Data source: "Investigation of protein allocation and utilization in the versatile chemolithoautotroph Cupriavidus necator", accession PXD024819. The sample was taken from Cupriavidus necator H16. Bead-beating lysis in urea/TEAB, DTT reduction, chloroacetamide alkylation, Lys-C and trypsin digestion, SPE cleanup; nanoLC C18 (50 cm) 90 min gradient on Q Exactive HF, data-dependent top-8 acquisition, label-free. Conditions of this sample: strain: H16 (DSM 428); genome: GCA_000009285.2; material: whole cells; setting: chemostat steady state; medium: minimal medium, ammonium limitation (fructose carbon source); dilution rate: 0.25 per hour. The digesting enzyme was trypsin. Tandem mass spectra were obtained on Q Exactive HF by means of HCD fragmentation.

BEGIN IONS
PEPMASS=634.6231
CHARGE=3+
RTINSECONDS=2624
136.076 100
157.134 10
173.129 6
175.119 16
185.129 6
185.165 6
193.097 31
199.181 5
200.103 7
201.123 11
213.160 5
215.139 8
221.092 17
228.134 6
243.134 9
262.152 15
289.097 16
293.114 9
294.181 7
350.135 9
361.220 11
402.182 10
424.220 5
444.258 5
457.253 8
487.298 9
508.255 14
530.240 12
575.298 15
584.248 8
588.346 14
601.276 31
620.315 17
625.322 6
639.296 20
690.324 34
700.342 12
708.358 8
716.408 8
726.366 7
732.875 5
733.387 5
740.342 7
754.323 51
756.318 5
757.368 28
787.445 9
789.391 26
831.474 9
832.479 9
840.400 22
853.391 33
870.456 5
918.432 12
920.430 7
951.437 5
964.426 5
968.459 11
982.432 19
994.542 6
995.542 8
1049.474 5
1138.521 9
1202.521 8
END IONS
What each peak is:
* 136.08 = imm Y
* 754.32 = y6
* 690.32 = y6-CH4SO
* 853.39 = y7
* 601.28 = b5
* 193.10 = int GY-CO
* 757.37 = b7
* 789.39 = y7-CH4SO
* 639.30 = y5
* 982.43 = y8
* 221.09 = int GY
* 175.12 = y1
* 289.10 = b2
* 262.15 = y2
* 575.30 = y5-CH4SO
* 508.26 = y4
* 918.43 = y8-CH4SO
* 530.24 = b4
* 700.34 = b6
* 361.22 = y3
* 402.18 = b3
* 1138.52 = y10-CH4SO
* 350.14 = int GYE
* 293.11 = int YE
* 584.25 = b5-NH3
* 1202.52 = y10
* 200.10 = int QA
* 920.43 = b8
* 740.34 = b7-NH3
* 228.13 = int AVG
* 444.26 = y4-CH4SO
* 1049.47 = b9
* 964.43 = y8-H2O
* 951.44 = p 2+
ID: C[Carbamidomethyl]QLQAVGYEVDMM[Oxidation]VSR, 0.95
PTMs: carbamidomethylation on C1 and oxidation on M13 | Elemental formula: C78H128N22O27S3 | Intensity explained: 71% | Bond coverage: 14 of 15 | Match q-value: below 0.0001 | Protein: NAD-reducing hydrogenase HoxS subunit gamma (hoxU, P22318) | Location: 106-121 | Order taken from the database: C1-Q2
Probable second peptide in the scan: AIEQAQIDLEAQTAQLR/3 at m/z 633.34, with b2 185.13, y4 487.30, y5 588.35, y6 716.41, y7 787.45